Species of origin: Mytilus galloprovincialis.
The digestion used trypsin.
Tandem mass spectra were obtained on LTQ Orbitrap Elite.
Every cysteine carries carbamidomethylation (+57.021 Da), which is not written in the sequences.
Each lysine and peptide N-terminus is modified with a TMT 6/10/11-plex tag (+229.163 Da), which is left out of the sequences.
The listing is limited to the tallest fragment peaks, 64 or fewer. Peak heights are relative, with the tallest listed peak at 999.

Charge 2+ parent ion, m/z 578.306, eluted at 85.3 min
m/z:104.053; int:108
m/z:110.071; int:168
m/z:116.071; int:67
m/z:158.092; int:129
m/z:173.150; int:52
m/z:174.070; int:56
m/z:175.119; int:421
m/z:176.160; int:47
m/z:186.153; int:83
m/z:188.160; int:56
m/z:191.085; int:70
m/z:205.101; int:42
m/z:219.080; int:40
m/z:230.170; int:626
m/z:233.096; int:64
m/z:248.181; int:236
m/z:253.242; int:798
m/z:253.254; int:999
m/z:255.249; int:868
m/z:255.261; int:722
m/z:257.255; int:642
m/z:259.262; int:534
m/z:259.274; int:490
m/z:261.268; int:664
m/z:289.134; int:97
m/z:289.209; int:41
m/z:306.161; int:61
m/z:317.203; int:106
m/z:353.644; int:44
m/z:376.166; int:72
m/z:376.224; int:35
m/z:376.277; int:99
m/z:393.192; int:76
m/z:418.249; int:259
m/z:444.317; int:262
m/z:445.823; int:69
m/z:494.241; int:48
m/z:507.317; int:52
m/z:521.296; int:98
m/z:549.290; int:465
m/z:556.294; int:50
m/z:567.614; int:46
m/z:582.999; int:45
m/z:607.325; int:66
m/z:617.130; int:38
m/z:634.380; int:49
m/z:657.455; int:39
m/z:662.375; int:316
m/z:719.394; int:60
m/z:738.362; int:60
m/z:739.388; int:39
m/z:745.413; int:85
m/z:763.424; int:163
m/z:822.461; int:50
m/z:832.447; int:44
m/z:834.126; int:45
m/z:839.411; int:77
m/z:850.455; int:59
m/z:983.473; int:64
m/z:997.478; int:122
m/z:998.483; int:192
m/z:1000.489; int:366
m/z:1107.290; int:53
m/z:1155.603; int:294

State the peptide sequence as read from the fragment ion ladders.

Precursor (2+) at m/z 578.306: neutral mass 1154.597 Da.

The y ladder begins at 19.018 (water plus a proton) and is read from the C-terminus:
y1 175.119: +156.101 = R
y2 306.161: +131.042 = M
y3 393.192: +87.031 = S
y4 494.241: +101.049 = T
y5 607.325: +113.084 = L/I
y6 738.362: +131.037 = M
y7 839.411: +101.049 = T
MH+ exceeds the last y ion by 316.19, corresponding to S with the terminal +229.16

b-ion series, N-terminus onward, starting at 1.007 (a proton):
b1 317.203: +316.196 = S with the terminal +229.16
b2 418.249: +101.046 = T
b3 549.290: +131.041 = M
b4 662.375: +113.085 = L/I
b5 763.424: +101.049 = T
b6 850.455: +87.031 = S
MH+ - H2O - last b ion: 287.14 = a gap, perhaps M + R, or T + W

So the match is STMLTSMR, and its mass works out to 1154.599 Da. Note that the steps do not separate L from I.

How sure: high, 99%
Identified fragments: y1 at 175.119; y2 at 306.161; y3 at 393.192; y4 at 494.241; y5 at 607.325; y6 at 738.362; y7 at 839.411; b1 at 317.203; b2 at 418.249; b3 at 549.290; b4 at 662.375; b5 at 763.424; b6 at 850.455; y1-17 at 158.092; y2-17 at 289.134; y3-17 at 376.166; b5-18 at 745.413; b6-18 at 832.447; a1 at 289.209; a3 at 521.296; a4 at 634.380; a6 at 822.461; p at 1155.603; M immonium at 104.053; tag ion at 230.170